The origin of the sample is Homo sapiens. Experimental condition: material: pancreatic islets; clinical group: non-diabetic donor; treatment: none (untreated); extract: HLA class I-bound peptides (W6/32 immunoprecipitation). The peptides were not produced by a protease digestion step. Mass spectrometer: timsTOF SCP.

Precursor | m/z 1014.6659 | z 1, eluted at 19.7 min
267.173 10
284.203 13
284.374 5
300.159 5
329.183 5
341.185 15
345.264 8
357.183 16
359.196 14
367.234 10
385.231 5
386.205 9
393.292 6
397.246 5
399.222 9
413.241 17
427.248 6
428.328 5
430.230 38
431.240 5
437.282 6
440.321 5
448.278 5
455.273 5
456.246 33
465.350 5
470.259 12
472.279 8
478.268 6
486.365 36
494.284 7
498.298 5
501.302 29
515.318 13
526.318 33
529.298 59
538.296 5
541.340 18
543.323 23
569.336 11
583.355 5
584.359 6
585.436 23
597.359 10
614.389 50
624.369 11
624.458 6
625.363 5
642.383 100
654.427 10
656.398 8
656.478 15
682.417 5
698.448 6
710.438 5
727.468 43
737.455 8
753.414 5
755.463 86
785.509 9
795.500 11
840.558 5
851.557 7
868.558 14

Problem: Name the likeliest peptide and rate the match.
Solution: TKEAVLLLK
Match confidence: firm, 99%
Also possible: -

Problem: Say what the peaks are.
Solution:
642.383	b6+
755.463	b7+
529.298	b5+
614.389	a6+
727.468	a7+
430.230	b4+
486.365	y4+
501.302	a5+
585.436	y5+
413.241	internal-EAVL
656.478	y6+
359.196	b3+
868.558	b8+
624.369	b6-H2O+
785.509	y7+
737.455	b7-H2O+
300.159	internal-EAV
840.558	a8+
329.183	internal-KEA
431.240	b4+ M+1
625.363	b6-NH3+

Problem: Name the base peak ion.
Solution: The peak at m/z 642.383 is the ion b6+, which here means the first 6 residues (TKEAVL), charge 1+.

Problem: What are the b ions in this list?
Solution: b3, b4, b5, b6, b7 and b8.

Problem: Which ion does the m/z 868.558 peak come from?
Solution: That peak, m/z 868.558, is b8+: the first 8 residues (TKEAVLLL), charge 1+.